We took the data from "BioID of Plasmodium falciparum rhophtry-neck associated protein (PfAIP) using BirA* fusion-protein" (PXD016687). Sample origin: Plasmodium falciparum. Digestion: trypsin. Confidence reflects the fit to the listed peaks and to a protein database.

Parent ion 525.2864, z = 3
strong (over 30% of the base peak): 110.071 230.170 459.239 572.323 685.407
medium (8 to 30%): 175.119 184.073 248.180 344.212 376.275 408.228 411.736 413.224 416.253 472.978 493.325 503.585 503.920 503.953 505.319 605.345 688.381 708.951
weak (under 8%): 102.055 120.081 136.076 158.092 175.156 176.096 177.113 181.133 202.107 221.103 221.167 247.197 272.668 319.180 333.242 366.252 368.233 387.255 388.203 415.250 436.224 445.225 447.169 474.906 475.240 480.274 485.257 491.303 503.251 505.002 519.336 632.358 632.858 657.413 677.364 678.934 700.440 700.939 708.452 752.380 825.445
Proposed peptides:
1. (+229.16)-NDIIHM(+15.99)NDK(+229.16) (0.99)
Modified residues: a TMT 6/10/11-plex tag on the N-terminus, oxidation on M6 and a TMT 6/10/11-plex tag on K9
Precursor mass error: +2.4 ppm
Bond coverage: 8 of 8
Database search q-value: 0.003
Organism: Plasmodium falciparum
Precursor neutral mass: 1572.837 Da
Stretches of unproven order: none
Fragment ions:
ion	m/z
y1	376.275
y2	491.303
y3	605.345
y4	752.380
y5²⁺	445.225
b1	344.212
b2	459.239
b3	572.323
b4	685.407
b5²⁺	411.736
b6²⁺	485.257
y4-CH4SO	688.381
y5-CH4SO	825.445
y5-CH4SO²⁺	413.224
a4	657.413
parent-CH4SO³⁺	503.953
H immonium	110.071
whole tag	230.170